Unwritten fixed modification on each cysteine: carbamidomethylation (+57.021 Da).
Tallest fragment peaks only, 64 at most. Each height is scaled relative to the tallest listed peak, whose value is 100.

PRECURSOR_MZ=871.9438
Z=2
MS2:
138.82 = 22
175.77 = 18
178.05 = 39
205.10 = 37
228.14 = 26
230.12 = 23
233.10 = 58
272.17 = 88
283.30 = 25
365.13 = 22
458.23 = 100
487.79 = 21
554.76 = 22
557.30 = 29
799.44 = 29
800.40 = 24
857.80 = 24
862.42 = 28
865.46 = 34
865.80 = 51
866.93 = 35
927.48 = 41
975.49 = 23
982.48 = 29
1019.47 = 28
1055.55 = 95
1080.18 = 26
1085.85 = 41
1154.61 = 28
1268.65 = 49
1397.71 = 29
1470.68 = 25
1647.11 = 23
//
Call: TMLENVQQELVGEPR, probability 0.99
Monoisotopic mass: 1741.8669 Da
Explained intensity: 51%
Bond coverage: 10 of 14
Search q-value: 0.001
Source protein: Selenocysteine insertion sequence-binding protein 2 (SECISBP2, Q96T21)
Taxon: Homo sapiens
Observed mass: 1741.873 Da
Stretches of unproven order: T1-M2, E9-L10, G12-E13, P14-R15
Ions assigned:
mz,ion
205.10,a2
228.14,VQ internal
233.10,b2
272.17,y2
458.23,y4
557.30,y5
799.44,y7
927.48,y8
1055.55,y9
1154.61,y10
1268.65,y11
1397.71,y12

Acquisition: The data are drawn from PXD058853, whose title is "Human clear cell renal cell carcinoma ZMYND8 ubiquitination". Sampled organism(s): Homo sapiens. Sample details: strain: HEK293T; material: cell lysate immunoprecipitate; genotype: overexpression of tagged ZMYND8, ubiquitin and SPOP. The proteins had been digested by trypsin. The data come from LTQ Orbitrap Elite. Fragment peaks have been charge-reduced to 1+ wherever their charge could be determined.